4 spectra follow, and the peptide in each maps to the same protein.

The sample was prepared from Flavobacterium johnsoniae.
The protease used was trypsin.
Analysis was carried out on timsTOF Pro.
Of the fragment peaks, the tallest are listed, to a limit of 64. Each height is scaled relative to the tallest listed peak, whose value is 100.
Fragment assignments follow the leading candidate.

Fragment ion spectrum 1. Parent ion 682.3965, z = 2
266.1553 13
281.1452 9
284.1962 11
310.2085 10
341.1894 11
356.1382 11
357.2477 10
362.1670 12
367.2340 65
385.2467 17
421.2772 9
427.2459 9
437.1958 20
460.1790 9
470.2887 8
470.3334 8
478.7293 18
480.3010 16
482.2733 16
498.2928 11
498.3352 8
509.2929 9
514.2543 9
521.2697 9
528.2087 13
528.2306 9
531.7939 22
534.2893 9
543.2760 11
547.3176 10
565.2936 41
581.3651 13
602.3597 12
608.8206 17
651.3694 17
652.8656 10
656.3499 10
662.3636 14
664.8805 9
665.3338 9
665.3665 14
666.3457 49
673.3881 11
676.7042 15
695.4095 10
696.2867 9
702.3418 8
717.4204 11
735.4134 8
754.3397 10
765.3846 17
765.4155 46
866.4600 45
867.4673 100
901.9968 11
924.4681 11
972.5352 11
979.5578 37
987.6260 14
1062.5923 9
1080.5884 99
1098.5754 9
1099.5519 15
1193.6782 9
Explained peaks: b3 (284.1962); a4 (357.2477); b4-H2O (367.2340); b4 (385.2467); a5 (470.3334); b5 (498.3352); y10-H2O^2+ (531.7939); y5 (565.2936); b6-H2O (581.3651); y6 (666.3457); precursor-H2O^2+ (673.3881); y7 (765.4155); y8 (866.4600); y9 (979.5578); y10-H2O (1062.5923); y10 (1080.5884); y11 (1193.6782)
Rank 1: GLITITVTPYTGK
Certainty: very strong, 99%

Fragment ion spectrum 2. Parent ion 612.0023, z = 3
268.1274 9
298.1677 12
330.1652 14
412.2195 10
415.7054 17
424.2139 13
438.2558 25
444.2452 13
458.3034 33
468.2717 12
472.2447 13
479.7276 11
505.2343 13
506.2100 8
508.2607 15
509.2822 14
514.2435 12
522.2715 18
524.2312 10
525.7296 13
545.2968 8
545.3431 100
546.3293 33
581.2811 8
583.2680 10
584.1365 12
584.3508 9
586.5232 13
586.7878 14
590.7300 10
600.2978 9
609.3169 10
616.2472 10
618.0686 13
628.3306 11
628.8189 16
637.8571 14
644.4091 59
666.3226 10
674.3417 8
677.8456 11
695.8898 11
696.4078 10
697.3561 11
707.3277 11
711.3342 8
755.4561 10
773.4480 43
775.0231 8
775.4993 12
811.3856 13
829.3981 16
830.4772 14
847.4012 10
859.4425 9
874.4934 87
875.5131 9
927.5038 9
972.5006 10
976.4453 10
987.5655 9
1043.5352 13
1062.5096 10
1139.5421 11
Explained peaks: internal TEV (330.1652); b4 (444.2452); y4 (458.3034); b5 (545.2968); y5 (545.3431); b6-H2O (628.3306); y6 (644.4091); y13^2+ (695.8898); y7-H2O (755.4561); y7 (773.4480); b8-H2O (829.3981); b8 (847.4012); y8 (874.4934); y9 (987.5655); b10-H2O (1043.5352)
Rank 1: TLQTTTNSITEVSVLAR
Certainty: very strong, 99%

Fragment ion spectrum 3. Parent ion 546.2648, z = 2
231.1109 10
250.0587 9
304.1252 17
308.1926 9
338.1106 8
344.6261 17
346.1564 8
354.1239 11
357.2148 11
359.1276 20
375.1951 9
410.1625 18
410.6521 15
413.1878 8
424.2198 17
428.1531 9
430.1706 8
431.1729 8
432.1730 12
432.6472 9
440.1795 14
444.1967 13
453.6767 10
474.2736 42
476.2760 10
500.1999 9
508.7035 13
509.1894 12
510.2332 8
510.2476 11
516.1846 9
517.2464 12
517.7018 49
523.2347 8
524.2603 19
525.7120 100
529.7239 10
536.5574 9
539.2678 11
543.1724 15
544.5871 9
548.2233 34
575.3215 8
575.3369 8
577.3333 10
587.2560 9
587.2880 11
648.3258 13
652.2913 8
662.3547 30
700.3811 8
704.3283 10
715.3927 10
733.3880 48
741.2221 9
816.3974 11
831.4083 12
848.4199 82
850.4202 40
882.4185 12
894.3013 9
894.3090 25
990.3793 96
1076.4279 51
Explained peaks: b4 (430.1706); y4 (474.2736); y5 (575.3215); y6 (662.3547); y7 (733.3880); y8 (848.4199)
Rank 1: GWDASTPMVK
Certainty: very strong, 99%

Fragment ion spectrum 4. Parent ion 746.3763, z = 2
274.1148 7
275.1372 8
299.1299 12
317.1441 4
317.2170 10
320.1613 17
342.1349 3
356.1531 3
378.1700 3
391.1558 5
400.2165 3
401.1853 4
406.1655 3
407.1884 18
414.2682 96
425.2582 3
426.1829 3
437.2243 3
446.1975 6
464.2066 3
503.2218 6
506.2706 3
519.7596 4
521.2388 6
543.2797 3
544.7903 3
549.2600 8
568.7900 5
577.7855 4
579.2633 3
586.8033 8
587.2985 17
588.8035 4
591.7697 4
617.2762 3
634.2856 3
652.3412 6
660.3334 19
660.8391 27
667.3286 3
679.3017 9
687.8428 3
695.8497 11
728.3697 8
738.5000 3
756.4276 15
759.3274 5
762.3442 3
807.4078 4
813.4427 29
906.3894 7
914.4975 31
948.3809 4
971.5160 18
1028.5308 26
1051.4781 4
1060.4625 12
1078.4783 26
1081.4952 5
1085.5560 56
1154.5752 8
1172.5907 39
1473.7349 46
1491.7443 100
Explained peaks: y3 (317.2170); b3 (320.1613); b4 (407.1884); y4 (414.2682); b5-H2O (446.1975); b5 (464.2066); b6-H2O (503.2218); b6 (521.2388); y12^2+ (543.2797); y13-H2O^2+ (577.7855); y13^2+ (586.8033); y14^2+ (660.3334); y14^2+ 13C (660.8391); b8 (679.3017); y15^2+ (695.8497); y7 (756.4276); y8 (813.4427); y9 (914.4975); b11-NH3 (948.3809); y10 (971.5160); y11 (1028.5308); b12-H2O (1060.4625); b12 (1078.4783); y12 (1085.5560); y13-H2O (1154.5752); y13 (1172.5907); precursor (1491.7443)
Rank 1: TAFSGGGTGDNIPVAK
Certainty: very strong, 99%

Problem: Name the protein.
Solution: Hypothetical lipoprotein (Fjoh_1407, A5FK33).

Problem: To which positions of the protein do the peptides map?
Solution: TLQTTTNSITEVSVLAR (92-108), GLITITVTPYTGK (145-157), GWDASTPMVK (286-295), TAFSGGGTGDNIPVAK (331-346).

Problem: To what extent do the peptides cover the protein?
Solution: The protein has 366 residues and they cover 56 of them (15%).